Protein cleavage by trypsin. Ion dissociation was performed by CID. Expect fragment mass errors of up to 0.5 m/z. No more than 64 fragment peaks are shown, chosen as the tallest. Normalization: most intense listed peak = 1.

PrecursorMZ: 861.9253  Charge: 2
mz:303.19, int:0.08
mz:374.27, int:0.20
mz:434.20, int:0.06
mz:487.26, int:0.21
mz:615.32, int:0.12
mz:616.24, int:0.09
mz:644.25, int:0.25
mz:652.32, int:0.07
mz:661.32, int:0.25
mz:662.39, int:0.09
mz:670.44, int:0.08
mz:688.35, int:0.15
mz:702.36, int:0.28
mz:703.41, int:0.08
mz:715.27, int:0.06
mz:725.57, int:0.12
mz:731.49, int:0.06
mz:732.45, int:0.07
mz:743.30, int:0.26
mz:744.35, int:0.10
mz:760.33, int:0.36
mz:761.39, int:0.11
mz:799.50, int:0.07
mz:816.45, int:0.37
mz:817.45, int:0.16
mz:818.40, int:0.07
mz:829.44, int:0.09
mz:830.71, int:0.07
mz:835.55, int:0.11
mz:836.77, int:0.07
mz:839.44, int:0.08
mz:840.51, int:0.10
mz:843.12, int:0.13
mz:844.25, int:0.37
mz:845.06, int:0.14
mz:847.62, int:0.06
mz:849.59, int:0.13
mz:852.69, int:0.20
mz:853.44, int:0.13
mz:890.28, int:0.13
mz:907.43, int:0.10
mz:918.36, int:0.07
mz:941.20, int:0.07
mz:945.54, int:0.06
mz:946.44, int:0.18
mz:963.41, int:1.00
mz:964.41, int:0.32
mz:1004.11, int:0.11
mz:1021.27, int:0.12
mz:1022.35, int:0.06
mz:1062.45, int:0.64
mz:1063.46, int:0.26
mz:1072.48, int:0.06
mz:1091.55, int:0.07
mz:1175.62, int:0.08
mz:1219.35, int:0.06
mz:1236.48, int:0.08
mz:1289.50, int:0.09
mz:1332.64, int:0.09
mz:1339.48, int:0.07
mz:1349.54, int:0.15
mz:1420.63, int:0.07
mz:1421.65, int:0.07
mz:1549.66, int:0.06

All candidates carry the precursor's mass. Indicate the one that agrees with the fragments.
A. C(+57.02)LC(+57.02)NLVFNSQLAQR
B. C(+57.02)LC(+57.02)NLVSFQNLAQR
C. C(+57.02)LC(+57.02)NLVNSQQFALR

A, C(+57.02)LC(+57.02)NLVFNSQLAQR. Count the b and y ions that match: 19 for A, 15 for B and 9 for C.

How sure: 99%
Ions assigned: 303.19 y2 | 374.27 y3 | 434.20 b3 | 487.26 y4 | 615.32 y5 | 644.25 b5-NH3 | 661.32 b5 | 662.39 b5 isotope | 702.36 y6 | 703.41 y6 isotope | 725.57 y12++ | 732.45 a6 | 743.30 b6-NH3 | 744.35 b6-NH3 isotope | 760.33 b6 | 761.39 b6 isotope | 799.50 y7-NH3 | 816.45 y7 | 817.45 y7 isotope | 852.69 precursor-H2O++ | 890.28 b7-NH3 | 907.43 b7 | 945.54 y8-H2O | 946.44 y8-NH3 | 963.41 y8 | 964.41 y8 isotope | 1021.27 b8 | 1022.35 b8 isotope | 1062.45 y9 | 1063.46 y9 isotope | 1091.55 b9-NH3 | 1175.62 y10 | 1219.35 b10-NH3 | 1236.48 b10 | 1289.50 y11 | 1332.64 b11-NH3 | 1349.54 b11 | 1420.63 b12 | 1421.65 b12 isotope